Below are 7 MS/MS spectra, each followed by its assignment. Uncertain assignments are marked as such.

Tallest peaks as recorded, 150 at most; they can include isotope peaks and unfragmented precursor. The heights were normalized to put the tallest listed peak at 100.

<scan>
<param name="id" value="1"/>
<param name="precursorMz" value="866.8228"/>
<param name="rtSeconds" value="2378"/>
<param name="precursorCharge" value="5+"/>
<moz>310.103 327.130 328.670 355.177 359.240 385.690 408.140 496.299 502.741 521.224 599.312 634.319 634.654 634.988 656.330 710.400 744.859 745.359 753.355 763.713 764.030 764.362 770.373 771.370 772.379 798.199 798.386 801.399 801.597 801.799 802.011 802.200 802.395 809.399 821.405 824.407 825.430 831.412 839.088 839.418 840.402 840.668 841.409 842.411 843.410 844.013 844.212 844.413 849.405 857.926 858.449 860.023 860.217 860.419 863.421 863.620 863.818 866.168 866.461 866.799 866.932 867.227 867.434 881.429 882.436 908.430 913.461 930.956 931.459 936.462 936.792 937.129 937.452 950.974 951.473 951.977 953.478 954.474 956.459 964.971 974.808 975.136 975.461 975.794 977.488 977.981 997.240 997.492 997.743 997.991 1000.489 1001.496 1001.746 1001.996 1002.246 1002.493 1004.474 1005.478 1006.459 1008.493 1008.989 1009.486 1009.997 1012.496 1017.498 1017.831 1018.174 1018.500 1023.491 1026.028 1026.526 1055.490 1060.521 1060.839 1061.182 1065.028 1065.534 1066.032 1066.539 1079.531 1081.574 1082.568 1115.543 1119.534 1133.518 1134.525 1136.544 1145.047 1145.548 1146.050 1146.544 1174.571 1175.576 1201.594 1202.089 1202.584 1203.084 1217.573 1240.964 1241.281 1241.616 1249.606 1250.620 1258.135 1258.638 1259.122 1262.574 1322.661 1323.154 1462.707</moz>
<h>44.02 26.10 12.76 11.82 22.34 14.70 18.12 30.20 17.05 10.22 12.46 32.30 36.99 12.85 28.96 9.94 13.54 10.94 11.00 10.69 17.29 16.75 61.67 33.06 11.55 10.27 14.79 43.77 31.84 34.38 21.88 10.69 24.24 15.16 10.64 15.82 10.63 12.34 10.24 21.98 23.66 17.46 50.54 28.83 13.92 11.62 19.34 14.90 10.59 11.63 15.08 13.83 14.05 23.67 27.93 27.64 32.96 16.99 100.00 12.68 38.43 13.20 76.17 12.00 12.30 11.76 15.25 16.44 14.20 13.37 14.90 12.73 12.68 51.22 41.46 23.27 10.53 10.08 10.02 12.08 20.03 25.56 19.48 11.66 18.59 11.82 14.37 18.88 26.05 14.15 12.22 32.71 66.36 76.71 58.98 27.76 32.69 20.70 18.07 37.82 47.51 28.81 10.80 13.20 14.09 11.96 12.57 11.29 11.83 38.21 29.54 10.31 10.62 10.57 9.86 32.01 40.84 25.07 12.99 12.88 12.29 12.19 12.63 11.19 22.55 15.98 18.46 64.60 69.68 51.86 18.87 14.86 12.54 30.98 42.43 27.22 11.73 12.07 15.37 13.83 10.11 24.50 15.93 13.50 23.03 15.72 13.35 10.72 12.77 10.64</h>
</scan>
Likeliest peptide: NPDPWAKNLNEKDYELLC(cam)LDGTRKPVEEYANC(cam)HLAR via the M+1 peak
Est. probability: 80%
Labelled peaks: 359.240 -> y3 | 496.299 -> y4 | 656.330 -> y5 | 328.670 -> y5++ | 770.373 -> y6 | 385.690 -> y6++ | 841.409 -> y7 | 1004.474 -> y8 | 502.741 -> y8++ | 1133.518 -> y9 | 1262.574 -> y10 | 950.974 -> y16++ | 634.319 -> y16+++ | 1008.493 -> y17++ | 1065.028 -> y18++ | 1145.047 -> y19++ | 763.713 -> y19+++ | 1201.594 -> y20++ | 801.399 -> y20+++ | 1258.135 -> y21++ | 839.088 -> y21+++ | 1322.661 -> y22++ | 936.462 -> y23+++ | 974.808 -> y24+++ | 1017.498 -> y25+++ | 1060.521 -> y26+++ | 824.407 -> y34^5 | 327.130 -> b3 | 809.399 -> b7 | 753.355 -> y6-NH3 | 863.421 -> y14-NH3++ | 913.461 -> y15-H2O++ | 1136.544 -> y19-NH3++ | 1249.606 -> y21-NH3++ | 310.103 -> b3-NH3 | 1012.496 -> b17-NH3++ | 355.177 -> int. PWA | 408.140 -> int. DYE | 521.224 -> int. DYEL | 710.400 -> int. PWAKNL | 634.654 -> y16+++ isotope | 634.988 -> y16+++ 2nd isotope | 771.370 -> y6 isotope | 772.379 -> y6 2nd isotope | 839.418 -> y21+++ isotope | 842.411 -> y7 isotope | 843.410 -> y7 2nd isotope | 844.413 -> y7 3rd isotope | 936.792 -> y23+++ isotope | 937.129 -> y23+++ 2nd isotope | 951.473 -> y16++ isotope | 951.977 -> y16++ 2nd isotope | 975.136 -> y24+++ isotope | 1005.478 -> y8 isotope | 1008.989 -> y17++ isotope | 1009.486 -> y17++ 2nd isotope | 1017.831 -> y25+++ isotope | 1018.174 -> y25+++ 2nd isotope | 1018.500 -> y25+++ 3rd isotope | 1065.534 -> y18++ isotope | 1066.032 -> y18++ 2nd isotope | 1066.539 -> y18++ 3rd isotope | 1134.525 -> y9 isotope | 1145.548 -> y19++ isotope | 1146.050 -> y19++ 2nd isotope | 1146.544 -> y19++ 3rd isotope | 1202.089 -> y20++ isotope | 1202.584 -> y20++ 2nd isotope | 1203.084 -> y20++ 3rd isotope | 1258.638 -> y21++ isotope | 1323.154 -> y22++ isotope

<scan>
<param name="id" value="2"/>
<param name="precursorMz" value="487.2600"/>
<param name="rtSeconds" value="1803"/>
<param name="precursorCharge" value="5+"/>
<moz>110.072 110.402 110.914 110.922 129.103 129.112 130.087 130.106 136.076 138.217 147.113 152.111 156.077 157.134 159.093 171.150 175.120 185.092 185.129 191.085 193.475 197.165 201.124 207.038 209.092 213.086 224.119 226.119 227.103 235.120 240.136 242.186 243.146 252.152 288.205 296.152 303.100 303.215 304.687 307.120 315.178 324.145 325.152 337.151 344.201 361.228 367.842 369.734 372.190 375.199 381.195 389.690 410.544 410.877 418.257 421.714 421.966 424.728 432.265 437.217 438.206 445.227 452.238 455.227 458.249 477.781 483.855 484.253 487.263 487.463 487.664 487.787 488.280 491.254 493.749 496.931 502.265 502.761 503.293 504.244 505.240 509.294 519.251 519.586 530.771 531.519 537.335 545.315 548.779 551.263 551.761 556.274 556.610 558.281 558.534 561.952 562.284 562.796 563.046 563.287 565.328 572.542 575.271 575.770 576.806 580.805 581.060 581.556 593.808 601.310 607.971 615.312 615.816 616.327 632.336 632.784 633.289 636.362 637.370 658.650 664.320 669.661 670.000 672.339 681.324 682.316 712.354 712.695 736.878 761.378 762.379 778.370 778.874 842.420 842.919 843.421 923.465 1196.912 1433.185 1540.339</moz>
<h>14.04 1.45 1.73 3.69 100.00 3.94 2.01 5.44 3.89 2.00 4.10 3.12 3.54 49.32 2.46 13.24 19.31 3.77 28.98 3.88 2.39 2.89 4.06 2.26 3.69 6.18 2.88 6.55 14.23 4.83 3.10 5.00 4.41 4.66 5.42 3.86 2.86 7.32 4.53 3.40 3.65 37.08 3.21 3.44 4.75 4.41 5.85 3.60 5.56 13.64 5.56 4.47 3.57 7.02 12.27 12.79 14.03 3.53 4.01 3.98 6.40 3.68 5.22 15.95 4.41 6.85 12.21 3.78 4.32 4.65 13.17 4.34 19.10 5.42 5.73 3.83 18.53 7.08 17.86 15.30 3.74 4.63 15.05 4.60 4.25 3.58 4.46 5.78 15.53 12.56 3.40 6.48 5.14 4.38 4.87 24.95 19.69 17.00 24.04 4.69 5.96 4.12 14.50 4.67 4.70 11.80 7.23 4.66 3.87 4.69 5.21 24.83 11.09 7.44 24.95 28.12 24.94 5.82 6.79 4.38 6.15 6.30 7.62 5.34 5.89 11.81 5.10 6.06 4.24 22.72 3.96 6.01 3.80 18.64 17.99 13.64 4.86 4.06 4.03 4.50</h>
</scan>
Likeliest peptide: LALKWHPDKNPENKEEAERK
Est. probability: 99%
Order taken from the database: L1-A2, W5-H6, P7-D8, P11-E12, N13-K14
Labelled peaks: 147.113 -> y1 | 303.215 -> y2 | 152.111 -> y2++ | 432.265 -> y3 | 503.293 -> y4 | 252.152 -> y4++ | 632.336 -> y5 | 761.378 -> y6 | 381.195 -> y6++ | 502.265 -> y8++ | 615.312 -> y10++ | 410.544 -> y10+++ | 672.339 -> y11++ | 491.254 -> y12+++ | 842.420 -> y14++ | 561.952 -> y14+++ | 669.661 -> y16+++ | 712.354 -> y17+++ | 185.129 -> b2 | 545.315 -> b9++ | 129.103 -> y1-H2O | 130.087 -> y1-NH3 | 243.146 -> y4-H2O++ | 372.190 -> y6-H2O++ | 493.749 -> y8-NH3++ | 558.281 -> y9-NH3++ | 157.134 -> a2 | 483.855 -> p-NH3^5 | 487.263 -> p^5 | 455.227 -> int. PDKN | 565.328 -> int. LKWH | 681.324 -> int. PDKNPE | 110.072 -> imm H | 159.093 -> imm W | 130.106 -> y1-H2O isotope | 487.463 -> p^5 isotope | 487.664 -> p^5 2nd isotope | 562.284 -> y14+++ isotope | 615.816 -> y10++ isotope | 670.000 -> y16+++ isotope | 712.695 -> y17+++ isotope | 762.379 -> y6 isotope | 842.919 -> y14++ isotope | 843.421 -> y14++ 2nd isotope

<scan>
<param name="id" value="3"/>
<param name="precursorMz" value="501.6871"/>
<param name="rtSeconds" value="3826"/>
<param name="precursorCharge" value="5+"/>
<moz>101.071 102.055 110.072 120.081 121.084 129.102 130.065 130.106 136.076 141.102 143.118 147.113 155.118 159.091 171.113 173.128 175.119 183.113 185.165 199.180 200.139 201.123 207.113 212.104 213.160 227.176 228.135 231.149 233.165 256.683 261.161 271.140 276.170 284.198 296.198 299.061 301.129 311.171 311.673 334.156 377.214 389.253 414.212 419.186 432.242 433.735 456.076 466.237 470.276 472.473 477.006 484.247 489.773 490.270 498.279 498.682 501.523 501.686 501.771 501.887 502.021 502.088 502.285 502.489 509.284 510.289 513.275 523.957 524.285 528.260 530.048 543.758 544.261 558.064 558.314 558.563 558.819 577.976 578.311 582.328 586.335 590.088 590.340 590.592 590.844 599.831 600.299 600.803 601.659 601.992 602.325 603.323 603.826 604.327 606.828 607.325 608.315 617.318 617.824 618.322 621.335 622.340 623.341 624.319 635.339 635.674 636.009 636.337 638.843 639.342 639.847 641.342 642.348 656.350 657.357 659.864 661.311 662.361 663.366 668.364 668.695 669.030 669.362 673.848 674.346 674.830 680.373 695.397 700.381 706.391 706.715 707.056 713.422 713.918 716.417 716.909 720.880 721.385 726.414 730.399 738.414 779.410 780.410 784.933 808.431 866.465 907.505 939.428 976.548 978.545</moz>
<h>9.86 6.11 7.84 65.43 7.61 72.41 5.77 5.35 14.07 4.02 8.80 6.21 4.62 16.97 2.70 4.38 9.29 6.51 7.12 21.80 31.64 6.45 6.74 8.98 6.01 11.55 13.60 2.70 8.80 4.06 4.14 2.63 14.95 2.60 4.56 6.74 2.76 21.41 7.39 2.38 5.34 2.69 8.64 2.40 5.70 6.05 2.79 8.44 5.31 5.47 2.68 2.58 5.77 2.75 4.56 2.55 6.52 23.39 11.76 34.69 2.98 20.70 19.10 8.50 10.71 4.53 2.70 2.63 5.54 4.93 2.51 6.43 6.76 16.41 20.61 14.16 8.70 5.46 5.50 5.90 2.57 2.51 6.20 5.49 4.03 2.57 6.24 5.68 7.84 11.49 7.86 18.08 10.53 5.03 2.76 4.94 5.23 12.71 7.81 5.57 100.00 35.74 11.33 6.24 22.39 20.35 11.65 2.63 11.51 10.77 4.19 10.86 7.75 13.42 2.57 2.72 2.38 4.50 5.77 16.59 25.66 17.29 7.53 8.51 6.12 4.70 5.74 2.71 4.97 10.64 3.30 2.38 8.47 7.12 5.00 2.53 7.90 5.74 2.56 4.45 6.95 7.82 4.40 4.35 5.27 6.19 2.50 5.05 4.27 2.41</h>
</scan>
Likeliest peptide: FKIIVTAYKDLPHAVQETFKR
Est. probability: 99%
Order taken from the database: F1-K2, P12-H13, E17-K20
Labelled peaks: 175.119 -> y1 | 680.373 -> y5 | 808.431 -> y6 | 907.505 -> y7 | 978.545 -> y8 | 489.773 -> y8++ | 606.828 -> y10++ | 663.366 -> y11++ | 720.880 -> y12++ | 784.933 -> y13++ | 866.465 -> y14++ | 577.976 -> y14+++ | 601.659 -> y15+++ | 635.339 -> y16+++ | 668.364 -> y17+++ | 276.170 -> b2 | 389.253 -> b3 | 590.340 -> b10++ | 662.361 -> y5-H2O | 498.279 -> p-NH3^5 | 501.686 -> p^5 | 101.071 -> imm Q | 102.055 -> imm E | 110.072 -> imm H | 120.081 -> imm F | 136.076 -> imm Y | 121.084 -> imm F isotope | 490.270 -> y8++ isotope | 501.887 -> p^5 isotope | 502.088 -> p^5 2nd isotope | 502.285 -> p^5 3rd isotope | 578.311 -> y14+++ isotope | 590.844 -> b10++ isotope | 601.992 -> y15+++ isotope | 602.325 -> y15+++ 2nd isotope | 635.674 -> y16+++ isotope | 636.009 -> y16+++ 2nd isotope | 668.695 -> y17+++ isotope | 669.030 -> y17+++ 2nd isotope | 669.362 -> y17+++ 3rd isotope | 721.385 -> y12++ isotope

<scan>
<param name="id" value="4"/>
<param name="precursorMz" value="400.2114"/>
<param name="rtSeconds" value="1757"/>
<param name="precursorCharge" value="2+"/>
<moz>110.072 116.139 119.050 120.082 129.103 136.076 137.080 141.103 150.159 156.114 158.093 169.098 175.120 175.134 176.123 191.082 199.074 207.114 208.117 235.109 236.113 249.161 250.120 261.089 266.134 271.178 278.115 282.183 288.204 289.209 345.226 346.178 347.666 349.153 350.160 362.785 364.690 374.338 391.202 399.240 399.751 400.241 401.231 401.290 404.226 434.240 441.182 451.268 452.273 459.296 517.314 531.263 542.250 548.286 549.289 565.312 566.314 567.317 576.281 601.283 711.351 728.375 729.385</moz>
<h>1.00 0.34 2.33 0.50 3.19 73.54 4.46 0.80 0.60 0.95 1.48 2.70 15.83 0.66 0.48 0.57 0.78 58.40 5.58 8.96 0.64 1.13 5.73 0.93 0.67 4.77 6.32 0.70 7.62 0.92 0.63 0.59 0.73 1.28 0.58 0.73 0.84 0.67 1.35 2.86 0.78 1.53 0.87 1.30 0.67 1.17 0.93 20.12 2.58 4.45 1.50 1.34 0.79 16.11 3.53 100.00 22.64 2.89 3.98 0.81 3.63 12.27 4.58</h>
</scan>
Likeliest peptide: AYNYIR
Est. probability: 99%
Order taken from the database: none
Labelled peaks: 175.120 -> y1 | 288.204 -> y2 | 451.268 -> y3 | 565.312 -> y4 | 728.375 -> y5 | 364.690 -> y5++ | 235.109 -> b2 | 349.153 -> b3 | 158.093 -> y1-NH3 | 271.178 -> y2-NH3 | 434.240 -> y3-NH3 | 548.286 -> y4-NH3 | 711.351 -> y5-NH3 | 207.114 -> a2 | 391.202 -> p-H2O++ | 250.120 -> int. YN-CO | 278.115 -> int. YN | 441.182 -> int. YNY | 136.076 -> imm Y | 137.080 -> imm Y isotope | 176.123 -> y1 isotope | 208.117 -> a2 isotope | 236.113 -> b2 isotope | 289.209 -> y2 isotope | 350.160 -> b3 isotope | 452.273 -> y3 isotope | 549.289 -> y4-NH3 isotope | 566.314 -> y4 isotope | 567.317 -> y4 2nd isotope

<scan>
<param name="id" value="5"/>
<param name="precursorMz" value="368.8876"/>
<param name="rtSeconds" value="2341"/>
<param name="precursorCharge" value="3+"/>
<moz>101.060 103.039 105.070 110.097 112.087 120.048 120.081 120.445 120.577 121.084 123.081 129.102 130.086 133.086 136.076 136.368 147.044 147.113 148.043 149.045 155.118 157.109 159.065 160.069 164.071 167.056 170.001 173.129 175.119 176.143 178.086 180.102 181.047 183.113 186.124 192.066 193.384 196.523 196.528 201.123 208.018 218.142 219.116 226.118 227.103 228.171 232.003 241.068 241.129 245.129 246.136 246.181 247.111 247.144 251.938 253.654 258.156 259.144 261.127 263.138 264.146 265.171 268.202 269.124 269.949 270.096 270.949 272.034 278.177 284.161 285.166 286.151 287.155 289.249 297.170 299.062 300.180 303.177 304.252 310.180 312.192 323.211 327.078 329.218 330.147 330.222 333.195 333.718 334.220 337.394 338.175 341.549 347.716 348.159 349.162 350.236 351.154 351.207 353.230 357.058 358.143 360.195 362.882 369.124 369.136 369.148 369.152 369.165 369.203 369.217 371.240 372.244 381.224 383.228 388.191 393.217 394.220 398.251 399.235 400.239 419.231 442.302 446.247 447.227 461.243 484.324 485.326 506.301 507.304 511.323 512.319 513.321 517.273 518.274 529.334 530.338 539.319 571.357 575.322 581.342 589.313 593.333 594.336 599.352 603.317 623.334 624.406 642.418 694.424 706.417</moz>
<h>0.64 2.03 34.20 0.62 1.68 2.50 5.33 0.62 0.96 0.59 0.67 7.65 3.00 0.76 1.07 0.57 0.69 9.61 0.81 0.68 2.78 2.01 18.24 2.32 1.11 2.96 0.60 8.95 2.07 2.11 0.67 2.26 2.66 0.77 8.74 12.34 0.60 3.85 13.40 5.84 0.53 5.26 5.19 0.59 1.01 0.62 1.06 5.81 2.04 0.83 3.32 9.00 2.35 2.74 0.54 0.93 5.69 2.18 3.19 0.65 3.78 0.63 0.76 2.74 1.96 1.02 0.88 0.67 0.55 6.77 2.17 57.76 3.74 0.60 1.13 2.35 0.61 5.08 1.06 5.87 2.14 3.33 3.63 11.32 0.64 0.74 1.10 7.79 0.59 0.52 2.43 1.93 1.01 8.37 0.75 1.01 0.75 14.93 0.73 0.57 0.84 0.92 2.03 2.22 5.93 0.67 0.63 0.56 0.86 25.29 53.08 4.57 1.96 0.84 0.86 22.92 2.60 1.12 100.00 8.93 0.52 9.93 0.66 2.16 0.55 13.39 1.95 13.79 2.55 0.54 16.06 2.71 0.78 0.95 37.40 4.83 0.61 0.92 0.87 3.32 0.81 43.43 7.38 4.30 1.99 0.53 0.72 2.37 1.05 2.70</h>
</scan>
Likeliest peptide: REILSLM(ox)VK
Est. probability: 99%
Order taken from the database: R1-E2
Labelled peaks: 147.113 -> y1 | 246.181 -> y2 | 393.217 -> y3 | 506.301 -> y4 | 253.654 -> y4++ | 593.333 -> y5 | 297.170 -> y5++ | 706.417 -> y6 | 286.151 -> b2 | 399.235 -> b3 | 512.319 -> b4 | 599.352 -> b5 | 300.180 -> b5++ | 129.102 -> y1-H2O | 130.086 -> y1-NH3 | 228.171 -> y2-H2O | 329.218 -> y3-CH4SO | 442.302 -> y4-CH4SO | 529.334 -> y5-CH4SO | 575.322 -> y5-H2O | 265.171 -> y5-CH4SO++ | 642.418 -> y6-CH4SO | 269.124 -> b2-NH3 | 381.224 -> b3-H2O | 581.342 -> b5-H2O | 694.424 -> b6-H2O | 347.716 -> b6-H2O++ | 258.156 -> a2 | 371.240 -> a3 | 484.324 -> a4 | 571.357 -> a5 | 362.882 -> p-H2O+++ | 173.129 -> int. LS-CO | 183.113 -> int. LS-H2O | 201.123 -> int. LS | 219.116 -> int. M(ox)V-CO | 247.111 -> int. M(ox)V | 261.127 -> int. LM(ox) | 330.147 -> int. SLM(ox)-H2O | 348.159 -> int. SLM(ox) | 360.195 -> int. LM(ox)V | 447.227 -> int. SLM(ox)V | 461.243 -> int. LSLM(ox) | 112.087 -> imm R-NH3 | 287.155 -> b2 isotope | 330.222 -> y3-CH4SO isotope | 349.162 -> int. SLM(ox) isotope | 372.244 -> a3 isotope | 394.220 -> y3 isotope | 400.239 -> b3 isotope | 485.326 -> a4 isotope | 507.304 -> y4 isotope | 513.321 -> b4 isotope | 530.338 -> y5-CH4SO isotope | 594.336 -> y5 isotope

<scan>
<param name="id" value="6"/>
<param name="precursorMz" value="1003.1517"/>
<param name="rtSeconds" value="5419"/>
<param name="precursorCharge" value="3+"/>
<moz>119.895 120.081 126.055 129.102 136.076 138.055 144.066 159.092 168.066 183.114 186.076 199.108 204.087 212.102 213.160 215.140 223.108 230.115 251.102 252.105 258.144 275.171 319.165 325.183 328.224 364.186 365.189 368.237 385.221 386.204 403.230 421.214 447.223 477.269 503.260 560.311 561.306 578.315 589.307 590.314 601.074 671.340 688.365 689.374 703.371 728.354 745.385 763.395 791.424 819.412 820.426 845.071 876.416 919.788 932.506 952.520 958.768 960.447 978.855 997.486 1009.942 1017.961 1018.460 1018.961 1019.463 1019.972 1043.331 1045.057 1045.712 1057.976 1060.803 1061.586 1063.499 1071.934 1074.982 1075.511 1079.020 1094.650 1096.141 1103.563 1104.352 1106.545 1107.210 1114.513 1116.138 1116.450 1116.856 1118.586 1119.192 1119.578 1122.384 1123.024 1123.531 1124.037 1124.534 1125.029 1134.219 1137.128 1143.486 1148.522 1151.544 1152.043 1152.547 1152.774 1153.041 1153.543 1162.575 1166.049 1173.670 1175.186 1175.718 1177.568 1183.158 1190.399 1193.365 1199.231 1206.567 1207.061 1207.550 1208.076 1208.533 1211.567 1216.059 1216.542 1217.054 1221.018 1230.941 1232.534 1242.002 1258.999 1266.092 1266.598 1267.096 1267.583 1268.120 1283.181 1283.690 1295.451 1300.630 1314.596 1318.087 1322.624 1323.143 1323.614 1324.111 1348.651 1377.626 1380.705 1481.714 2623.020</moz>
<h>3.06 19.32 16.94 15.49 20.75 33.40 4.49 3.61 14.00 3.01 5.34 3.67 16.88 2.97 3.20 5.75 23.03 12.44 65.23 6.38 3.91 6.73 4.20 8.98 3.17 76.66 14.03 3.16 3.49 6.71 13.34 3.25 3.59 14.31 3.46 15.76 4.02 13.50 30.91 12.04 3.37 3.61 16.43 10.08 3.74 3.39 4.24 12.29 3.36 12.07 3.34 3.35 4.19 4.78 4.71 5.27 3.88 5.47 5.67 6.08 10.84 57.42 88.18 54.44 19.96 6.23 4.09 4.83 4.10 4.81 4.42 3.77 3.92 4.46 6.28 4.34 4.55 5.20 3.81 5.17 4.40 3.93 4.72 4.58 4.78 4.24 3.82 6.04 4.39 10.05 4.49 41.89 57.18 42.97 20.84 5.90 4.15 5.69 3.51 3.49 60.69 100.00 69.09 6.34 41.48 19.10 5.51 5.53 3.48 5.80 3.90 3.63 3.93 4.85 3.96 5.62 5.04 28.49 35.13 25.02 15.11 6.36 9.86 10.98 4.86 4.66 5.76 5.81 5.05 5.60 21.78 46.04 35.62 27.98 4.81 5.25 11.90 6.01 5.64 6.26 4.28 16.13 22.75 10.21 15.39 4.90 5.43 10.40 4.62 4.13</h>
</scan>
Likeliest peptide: SYILTQGPLPNTC(cam)C(cam)HFWLMVWQQK
Est. probability: 99%
Order taken from the database: S1-Y2, P8-L9, P10-F16, Q23-K24
Labelled peaks: 275.171 -> y2 | 403.230 -> y3 | 589.307 -> y4 | 688.365 -> y5 | 819.412 -> y6 | 932.506 -> y7 | 1118.586 -> y8 | 1017.961 -> y15++ | 1123.024 -> y17++ | 1151.544 -> y18++ | 1266.092 -> y20++ | 1322.624 -> y21++ | 919.788 -> y22+++ | 251.102 -> b2 | 364.186 -> b3 | 477.269 -> b4 | 578.315 -> b5 | 763.395 -> b7 | 129.102 -> y1-H2O | 258.144 -> y2-NH3 | 385.221 -> y3-H2O | 386.204 -> y3-NH3 | 671.340 -> y5-NH3 | 960.447 -> y14-H2O++ | 1114.513 -> y17-NH3++ | 1206.567 -> y19-H2O++ | 1207.061 -> y19-NH3++ | 560.311 -> b5-H2O | 745.385 -> b7-H2O | 1152.043 -> b19-NH3++ | 223.108 -> a2 | 997.486 -> p-NH3+++ | 212.102 -> int. PN | 215.140 -> int. LT | 230.115 -> int. TQ | 328.224 -> int. ILT | 120.081 -> imm F | 136.076 -> imm Y | 159.092 -> imm W | 252.105 -> b2 isotope | 365.189 -> b3 isotope | 590.314 -> y4 isotope | 689.374 -> y5 isotope | 1018.460 -> y15++ isotope | 1018.961 -> y15++ 2nd isotope | 1019.463 -> y15++ 3rd isotope | 1123.531 -> y17++ isotope | 1124.037 -> y17++ 2nd isotope | 1124.534 -> y17++ 3rd isotope | 1152.547 -> b19-NH3++ isotope | 1153.041 -> b19-NH3++ 2nd isotope | 1153.543 -> b19-NH3++ 3rd isotope | 1266.598 -> y20++ isotope | 1267.096 -> y20++ 2nd isotope

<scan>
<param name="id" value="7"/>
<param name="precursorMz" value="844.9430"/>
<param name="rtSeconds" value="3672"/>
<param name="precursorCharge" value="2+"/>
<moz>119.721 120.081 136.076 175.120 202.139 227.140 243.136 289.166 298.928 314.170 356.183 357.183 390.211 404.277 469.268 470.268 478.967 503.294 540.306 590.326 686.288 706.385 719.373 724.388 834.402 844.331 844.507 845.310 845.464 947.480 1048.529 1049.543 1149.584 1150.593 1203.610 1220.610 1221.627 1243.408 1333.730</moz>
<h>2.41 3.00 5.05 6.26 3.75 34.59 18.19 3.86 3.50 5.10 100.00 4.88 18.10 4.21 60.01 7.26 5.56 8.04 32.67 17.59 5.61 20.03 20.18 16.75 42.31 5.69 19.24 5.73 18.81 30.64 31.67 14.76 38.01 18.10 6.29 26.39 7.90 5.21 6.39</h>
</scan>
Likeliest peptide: (ac)-AIELATTLDESLTNR
Est. probability: 99%
Order taken from the database: A1-I2
Labelled peaks: 175.120 -> y1 | 289.166 -> y2 | 390.211 -> y3 | 503.294 -> y4 | 590.326 -> y5 | 719.373 -> y6 | 834.402 -> y7 | 947.480 -> y8 | 1048.529 -> y9 | 1149.584 -> y10 | 1220.610 -> y11 | 227.140 -> b2 | 356.183 -> b3 | 469.268 -> b4 | 540.306 -> b5 | 1203.610 -> y11-NH3 | 724.388 -> b7-H2O | 243.136 -> int. IE | 314.170 -> int. ELA | 357.183 -> b3 isotope | 470.268 -> b4 isotope | 1150.593 -> y10 isotope

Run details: Sample source (organism): Homo sapiens. Digestion of the proteins employed trypsin. Frag. method: HCD.